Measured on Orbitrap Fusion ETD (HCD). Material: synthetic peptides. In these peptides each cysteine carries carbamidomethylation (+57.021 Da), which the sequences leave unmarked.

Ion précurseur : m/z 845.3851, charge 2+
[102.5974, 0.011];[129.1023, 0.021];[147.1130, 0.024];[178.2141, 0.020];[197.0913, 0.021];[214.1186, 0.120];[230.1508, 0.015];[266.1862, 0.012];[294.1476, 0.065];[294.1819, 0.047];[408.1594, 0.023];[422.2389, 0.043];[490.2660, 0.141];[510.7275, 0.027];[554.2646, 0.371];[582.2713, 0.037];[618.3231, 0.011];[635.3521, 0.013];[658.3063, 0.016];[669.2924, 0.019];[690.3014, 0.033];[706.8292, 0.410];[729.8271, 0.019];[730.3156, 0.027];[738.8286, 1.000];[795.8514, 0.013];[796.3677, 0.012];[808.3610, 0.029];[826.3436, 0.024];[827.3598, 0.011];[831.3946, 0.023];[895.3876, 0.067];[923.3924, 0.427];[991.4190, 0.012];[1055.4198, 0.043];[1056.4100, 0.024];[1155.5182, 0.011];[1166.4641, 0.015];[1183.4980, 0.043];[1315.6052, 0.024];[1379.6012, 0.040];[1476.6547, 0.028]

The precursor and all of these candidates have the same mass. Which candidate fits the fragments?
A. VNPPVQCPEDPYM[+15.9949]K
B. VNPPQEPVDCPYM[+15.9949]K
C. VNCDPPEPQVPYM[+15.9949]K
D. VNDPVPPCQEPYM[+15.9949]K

A
b and y ions matched: 13 for A, 9 for B, 7 for C and 7 for D.

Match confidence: 99%
Peak assignments:
- y12²⁺, 738.83
- y12-CH4SO²⁺, 706.83
- y4, 554.26
- b5-NH3, 490.27
- b2, 214.12
- y7, 895.39
- y2, 294.15
- internal-PPV, 294.18
- y8, 1055.42
- internal-PPVQ, 422.24
- y11, 1379.60
- internal-PPVQC, 582.27
- y11²⁺, 690.30
- y12, 1476.65
- y12-NH3²⁺, 730.32
- y11-CH4SO, 1315.61
- y8 13C, 1056.41
- y1, 147.11
- y7-CH4SO, 831.39
- internal-PYM[+15.9949], 408.16
- b2-NH3, 197.09
- y1-H2O, 129.10
- y12-H2O²⁺, 729.83
- y5, 669.29
- y11-CH4SO²⁺, 658.31
- y2-CH4SO, 230.15
- b6, 635.35
- y13²⁺, 795.85
- y8-CH4SO, 991.42
- b6-NH3, 618.32